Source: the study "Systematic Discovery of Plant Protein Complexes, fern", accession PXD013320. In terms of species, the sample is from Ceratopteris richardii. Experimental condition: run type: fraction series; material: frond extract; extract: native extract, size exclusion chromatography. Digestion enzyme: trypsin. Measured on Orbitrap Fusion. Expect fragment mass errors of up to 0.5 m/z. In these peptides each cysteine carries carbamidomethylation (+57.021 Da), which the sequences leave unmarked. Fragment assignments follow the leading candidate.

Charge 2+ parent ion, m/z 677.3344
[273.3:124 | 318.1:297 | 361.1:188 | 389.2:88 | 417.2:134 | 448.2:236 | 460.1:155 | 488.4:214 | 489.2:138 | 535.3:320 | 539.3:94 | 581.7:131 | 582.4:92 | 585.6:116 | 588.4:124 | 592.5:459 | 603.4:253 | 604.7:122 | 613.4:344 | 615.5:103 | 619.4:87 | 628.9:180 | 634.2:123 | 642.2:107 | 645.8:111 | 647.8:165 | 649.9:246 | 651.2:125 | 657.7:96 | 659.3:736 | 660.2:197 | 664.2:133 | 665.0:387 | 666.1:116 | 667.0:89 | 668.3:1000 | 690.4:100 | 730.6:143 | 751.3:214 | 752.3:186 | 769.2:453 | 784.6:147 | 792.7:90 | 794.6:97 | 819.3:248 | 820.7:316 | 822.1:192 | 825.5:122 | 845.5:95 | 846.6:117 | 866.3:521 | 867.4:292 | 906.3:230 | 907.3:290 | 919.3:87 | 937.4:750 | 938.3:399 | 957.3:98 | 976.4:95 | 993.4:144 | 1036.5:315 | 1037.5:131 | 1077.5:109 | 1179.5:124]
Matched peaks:
361.1  y3
448.2  y4
535.3  y5
664.2  y6
751.3  y7
866.3  y8
937.4  y9
1036.5  y10
592.5  y11^2+
318.1  b3
417.2  b4
488.4  b5
690.4  b7
819.3  b8
906.3  b9
993.4  b10
1179.5  b12
389.2  a4
668.3  prec-H2O^2+
867.4  y8 isotope
938.3  y9 isotope
1037.5  y10 isotope
ID: GLFVADSESSSVR, probability 99%
Modified residues: none
Chemical formula: C57H92N16O22
Calculated mass: 1352.6572 Da
Precursor error: -2.2 ppm
Share of listed intensity explained: 48%
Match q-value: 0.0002
Protein's organism: Ceratopteris richardii